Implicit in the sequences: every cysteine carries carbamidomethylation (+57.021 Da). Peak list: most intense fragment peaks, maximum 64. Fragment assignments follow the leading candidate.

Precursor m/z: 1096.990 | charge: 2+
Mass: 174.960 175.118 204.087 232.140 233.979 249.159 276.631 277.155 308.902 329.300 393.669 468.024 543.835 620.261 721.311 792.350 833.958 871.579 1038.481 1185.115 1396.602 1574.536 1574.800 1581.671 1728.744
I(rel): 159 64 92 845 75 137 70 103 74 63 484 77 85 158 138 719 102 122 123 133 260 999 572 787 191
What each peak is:
175.12 y1 +R
232.14 y2 +G
620.26 y6
721.31 y7 +T
792.35 y8 +A
1038.48 y10 +FV
1396.60 y13 +NED
1581.67 y16 +GGA
1728.74 y17 +F
277.16 b2 +LY
249.16 a2
ID: LYSTFGGANEDFVATGSEN(+0.98)GR 0.98
Mods: deamidation on N19 | Elemental formula: C94H137N25O36 | Theoretical neutral mass: 2191.9658 Da | Share of listed intensity explained: 53% | Bond coverage: 10 of 20 | Organism: Schistosoma mansoni | Order taken from the database: L1-Y2, S3-T4, G6-A8, N9-D11, F12-V13, G16-N19

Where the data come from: The origin of the sample is Schistosoma mansoni. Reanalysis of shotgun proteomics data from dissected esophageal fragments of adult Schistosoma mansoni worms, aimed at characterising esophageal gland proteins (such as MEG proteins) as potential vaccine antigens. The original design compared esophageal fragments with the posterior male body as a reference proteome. Recorded for this sample: material: esophageal fragment of adult worm; time: adult, 45 days after mouse infection. The protease here was trypsin. Spectra were acquired on Q Exactive HF.